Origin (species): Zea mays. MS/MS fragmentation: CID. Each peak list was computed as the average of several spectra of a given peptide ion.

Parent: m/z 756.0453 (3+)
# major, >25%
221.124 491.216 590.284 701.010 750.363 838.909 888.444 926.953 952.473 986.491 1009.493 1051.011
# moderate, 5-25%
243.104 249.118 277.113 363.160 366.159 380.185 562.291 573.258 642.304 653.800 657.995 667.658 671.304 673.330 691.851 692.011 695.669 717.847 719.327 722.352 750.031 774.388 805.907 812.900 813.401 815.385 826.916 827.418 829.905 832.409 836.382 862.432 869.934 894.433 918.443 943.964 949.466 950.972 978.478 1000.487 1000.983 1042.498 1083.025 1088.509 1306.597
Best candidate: TFNQVEIKPEMIGHYLAEF
Est. probability: 0.99
Elemental formula: C105H156N24O30S
Cleavages seen: 15 of 18
Annotation: 221.124 is a2, 243.104 is internal NQ, 249.118 is b2, 277.113 is y2-H2O, 363.160 is b3, 366.159 is y3, 491.216 is b4, 562.291 is a5, 573.258 is b5-NH3, 590.284 is b5, 642.304 is y5, 653.800 is y11^2, 673.330 is y17^3, 717.847 is y12^2, 719.327 is b6, 722.352 is y18^3, 750.031 is p-H2O^3, 750.363 is p-NH3^3, 774.388 is y13^2, 812.900 is b14^2, 813.401 is b14^2+i, 815.385 is b7-NH3, 829.905 is y14-H2O^2, 832.409 is b7, 836.382 is y7, 838.909 is y14^2, 888.444 is y15^2, 894.433 is b15^2, 943.964 is y16-NH3^2, 949.466 is y8, 950.972 is b16^2, 952.473 is y16^2, 986.491 is b17^2, 1000.487 is y17-H2O^2, 1000.983 is y17-NH3^2, 1009.493 is y17^2, 1042.498 is b18-NH3^2, 1051.011 is b18^2, 1083.025 is y18^2, 1306.597 is y11